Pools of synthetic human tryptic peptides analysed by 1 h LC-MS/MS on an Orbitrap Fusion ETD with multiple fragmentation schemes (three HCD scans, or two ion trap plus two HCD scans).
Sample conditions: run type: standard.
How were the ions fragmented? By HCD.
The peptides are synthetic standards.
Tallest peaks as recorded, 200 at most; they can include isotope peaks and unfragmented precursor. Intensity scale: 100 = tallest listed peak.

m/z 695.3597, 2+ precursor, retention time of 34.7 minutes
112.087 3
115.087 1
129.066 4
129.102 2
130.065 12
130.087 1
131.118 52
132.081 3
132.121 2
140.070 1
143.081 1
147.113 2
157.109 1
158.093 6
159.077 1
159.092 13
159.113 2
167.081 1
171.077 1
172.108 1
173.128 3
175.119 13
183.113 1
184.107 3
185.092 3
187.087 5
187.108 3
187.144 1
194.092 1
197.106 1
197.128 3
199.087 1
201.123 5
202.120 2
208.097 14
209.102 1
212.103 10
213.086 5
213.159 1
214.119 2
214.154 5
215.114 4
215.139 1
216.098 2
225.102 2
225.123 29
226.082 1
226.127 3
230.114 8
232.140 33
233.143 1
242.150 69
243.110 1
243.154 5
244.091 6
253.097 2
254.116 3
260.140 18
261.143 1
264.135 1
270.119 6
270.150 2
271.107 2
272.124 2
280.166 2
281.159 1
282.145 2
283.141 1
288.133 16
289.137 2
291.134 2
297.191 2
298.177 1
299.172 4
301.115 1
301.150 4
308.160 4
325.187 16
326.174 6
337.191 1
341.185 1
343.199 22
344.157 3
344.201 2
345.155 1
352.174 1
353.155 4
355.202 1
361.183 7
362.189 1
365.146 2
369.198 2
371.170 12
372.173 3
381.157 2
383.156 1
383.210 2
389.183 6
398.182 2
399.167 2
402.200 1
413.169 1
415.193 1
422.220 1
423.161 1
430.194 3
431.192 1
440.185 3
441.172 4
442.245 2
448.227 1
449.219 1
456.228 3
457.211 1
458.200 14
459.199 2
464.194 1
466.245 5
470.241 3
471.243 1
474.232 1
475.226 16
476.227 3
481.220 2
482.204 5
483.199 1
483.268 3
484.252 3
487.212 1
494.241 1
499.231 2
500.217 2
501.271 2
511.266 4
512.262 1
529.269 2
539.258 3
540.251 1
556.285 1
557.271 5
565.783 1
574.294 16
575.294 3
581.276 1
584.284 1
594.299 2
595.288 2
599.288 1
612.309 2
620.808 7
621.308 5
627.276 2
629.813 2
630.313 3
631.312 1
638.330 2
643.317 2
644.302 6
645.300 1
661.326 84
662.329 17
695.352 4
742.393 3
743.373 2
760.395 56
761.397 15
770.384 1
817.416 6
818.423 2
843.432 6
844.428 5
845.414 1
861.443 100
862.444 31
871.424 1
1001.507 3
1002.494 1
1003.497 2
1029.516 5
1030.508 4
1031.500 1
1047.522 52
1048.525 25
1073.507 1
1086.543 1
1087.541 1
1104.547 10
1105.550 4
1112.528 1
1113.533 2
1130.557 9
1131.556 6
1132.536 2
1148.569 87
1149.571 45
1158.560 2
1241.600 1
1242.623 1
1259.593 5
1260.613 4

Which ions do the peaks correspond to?
y1 +R 175.119
y2 +G 232.140
y3 +E 361.183
y4 +N 475.226
y5 +V 574.294
y6 +S 661.326
y7 +V 760.395
y8 +T 861.443
y9 +W 1047.522
y10 +T 1148.569
b2 +LQ 242.150
b3 +T 343.199
y1-H2O 157.109
y1-NH3 158.093
y2-NH3 215.114
y3-NH3 344.157
y4-H2O 457.211
y4-NH3 458.200
y5-H2O 556.285
y5-NH3 557.271
y6-H2O 643.317
y6-NH3 644.302
y7-NH3 743.373
y8-H2O 843.432
y8-H2O 2+ 422.220
y9-H2O 1029.516
y10-H2O 1130.557
y10-H2O 2+ 565.783
y11-NH3 1259.593
y11-H2O 2+ 629.813
b2-NH3 225.123
b3-H2O 325.187
b3-NH3 326.174
b4-H2O 511.266
b5-H2O 612.309
a2 214.154
VS-CO internal 159.113
TV-CO internal 173.128
TV-H2O internal 183.113
VS internal 187.108
TV internal 201.123
QT-CO internal 202.120
QT-H2O internal 212.103
VN internal 214.119
NE-CO internal 216.098
NE-H2O internal 226.082
QT internal 230.114
NE internal 244.091
TW-CO internal 260.140
SVN-H2O internal 283.141
TW internal 288.133
NEG internal 301.115
SVN internal 301.150
TWT-H2O internal 371.170
TWT internal 389.183
SVNE internal 430.194
WTVS internal 474.232
immonium R-NH3 112.087
immonium W 159.092
b2-NH3 M+1 226.127
y2 M+1 233.143
b2 M+1 243.154
TW-CO internal M+1 261.143
TW internal M+1 289.137
b3 M+1 344.201
y3 M+1 362.189
TWT-H2O internal M+1 372.173
y4-NH3 M+1 459.199
y4 M+1 476.227
y5 M+1 575.294
y11-H2O 2+ M+1 630.313
y6-NH3 M+1 645.300
y6 M+1 662.329
y7 M+1 761.397
y8-H2O M+1 844.428
y8 M+1 862.444
y9 M+1 1048.525
y10-H2O M+1 1131.556
y10 M+1 1149.571

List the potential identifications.
#1 LQTWTVSVNEGR (prob. 99%)

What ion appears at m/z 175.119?
The identity of the m/z 175.119 peak is y1: the last residue (R), charge 1+.

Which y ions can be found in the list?
y1, y2, y3, y4, y5, y6, y7, y8, y9 and y10.

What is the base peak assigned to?
Identity of m/z 861.443: y8 - the last 8 residues (TVSVNEGR), charge 1+.